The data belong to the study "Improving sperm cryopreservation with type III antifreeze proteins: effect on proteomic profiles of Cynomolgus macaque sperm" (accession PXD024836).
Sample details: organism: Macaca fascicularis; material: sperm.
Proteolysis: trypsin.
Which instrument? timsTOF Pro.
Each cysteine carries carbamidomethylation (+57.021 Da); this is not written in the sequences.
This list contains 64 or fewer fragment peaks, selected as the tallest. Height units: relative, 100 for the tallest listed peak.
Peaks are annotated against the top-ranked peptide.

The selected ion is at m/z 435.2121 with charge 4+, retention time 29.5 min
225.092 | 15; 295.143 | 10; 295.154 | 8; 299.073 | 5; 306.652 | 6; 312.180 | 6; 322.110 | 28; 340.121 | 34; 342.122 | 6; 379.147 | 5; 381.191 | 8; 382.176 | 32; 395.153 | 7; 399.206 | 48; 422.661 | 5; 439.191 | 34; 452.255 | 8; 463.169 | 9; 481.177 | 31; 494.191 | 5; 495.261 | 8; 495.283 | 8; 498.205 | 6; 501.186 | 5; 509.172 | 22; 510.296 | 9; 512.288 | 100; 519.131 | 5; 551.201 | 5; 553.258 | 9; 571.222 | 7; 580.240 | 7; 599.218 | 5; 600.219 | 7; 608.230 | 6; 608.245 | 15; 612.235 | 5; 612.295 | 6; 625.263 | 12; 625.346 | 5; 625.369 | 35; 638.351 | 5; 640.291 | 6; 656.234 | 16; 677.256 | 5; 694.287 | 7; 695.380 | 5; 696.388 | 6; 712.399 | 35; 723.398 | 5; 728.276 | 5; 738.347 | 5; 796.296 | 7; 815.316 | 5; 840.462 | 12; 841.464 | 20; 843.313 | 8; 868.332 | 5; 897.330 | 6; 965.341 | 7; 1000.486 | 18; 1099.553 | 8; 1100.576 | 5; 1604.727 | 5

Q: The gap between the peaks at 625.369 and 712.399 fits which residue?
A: It works out to 87.030, which fits serine (S) (residue mass 87.032).

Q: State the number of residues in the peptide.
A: Number of residues: 15.

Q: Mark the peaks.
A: y3 +SHR at 399.21, y4 +L at 512.29, y5 +L at 625.37, y6 +S at 712.40, y8 +GA at 840.46, y9 +C at 1000.49, y10 +V at 1099.55, b6 at 738.35, y3-H2O at 381.19, y3-NH3 at 382.18, y4-NH3 at 495.26, y6-NH3 at 695.38, internal-DSH-H2O at 322.11, internal-DSH at 340.12, internal-DSHV at 439.19

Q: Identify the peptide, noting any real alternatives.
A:
#1 LWDSHVCGASLLSHR [confident]

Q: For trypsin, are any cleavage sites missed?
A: No site was missed.

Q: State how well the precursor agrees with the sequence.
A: Expected m/z 435.2177; deviation -12.9 ppm.

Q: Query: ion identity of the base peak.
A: At m/z 512.288 the ion is y4, which denotes the last 4 residues (LSHR), charge 1+.